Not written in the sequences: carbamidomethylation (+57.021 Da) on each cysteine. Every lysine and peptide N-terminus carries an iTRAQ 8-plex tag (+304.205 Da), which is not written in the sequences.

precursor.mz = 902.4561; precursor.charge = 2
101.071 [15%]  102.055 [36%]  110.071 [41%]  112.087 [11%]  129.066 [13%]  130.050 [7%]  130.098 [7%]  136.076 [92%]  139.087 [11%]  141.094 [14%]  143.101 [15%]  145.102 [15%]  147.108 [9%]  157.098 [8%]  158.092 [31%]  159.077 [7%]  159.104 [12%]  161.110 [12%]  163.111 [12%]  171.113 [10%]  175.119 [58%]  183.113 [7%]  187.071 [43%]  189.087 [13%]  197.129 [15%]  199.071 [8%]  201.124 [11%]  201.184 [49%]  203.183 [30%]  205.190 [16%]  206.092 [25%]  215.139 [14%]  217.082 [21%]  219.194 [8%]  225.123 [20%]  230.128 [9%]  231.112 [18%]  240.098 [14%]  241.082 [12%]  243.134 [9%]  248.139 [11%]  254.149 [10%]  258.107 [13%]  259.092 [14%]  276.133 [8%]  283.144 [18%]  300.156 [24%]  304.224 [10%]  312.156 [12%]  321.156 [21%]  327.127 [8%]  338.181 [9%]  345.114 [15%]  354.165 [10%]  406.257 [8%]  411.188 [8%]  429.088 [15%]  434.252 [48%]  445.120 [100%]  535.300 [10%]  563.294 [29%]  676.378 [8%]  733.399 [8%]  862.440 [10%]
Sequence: EELGELSEQFYR, probability 99%
PTMs: only the fixed ones; Theoretical neutral mass: 1802.8993 Da; Precursor error: -0.9 ppm; Precursor neutral mass: 1802.898 Da
Ion assignments: 101.07 [imm Q]; 102.06 [imm E]; 112.09 [imm R-NH3]; 136.08 [imm Y]; 158.09 [y1-NH3]; 175.12 [y1]; 300.16 [internal-ELG]; 321.16 [y2-NH3]; 338.18 [y2]; 406.26 [a1]; 434.25 [b1]; 535.30 [a2]; 563.29 [b2]; 676.38 [b3]; 733.40 [b4]; 862.44 [b5]

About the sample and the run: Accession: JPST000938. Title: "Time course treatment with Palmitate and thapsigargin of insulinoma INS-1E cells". Derived from Rattus rattus. Sample conditions: material: INS-1E insulinoma cells; strain: INS-1E. Protein digestion was performed with trypsin. Acquisition: HCD on LTQ Orbitrap Velos.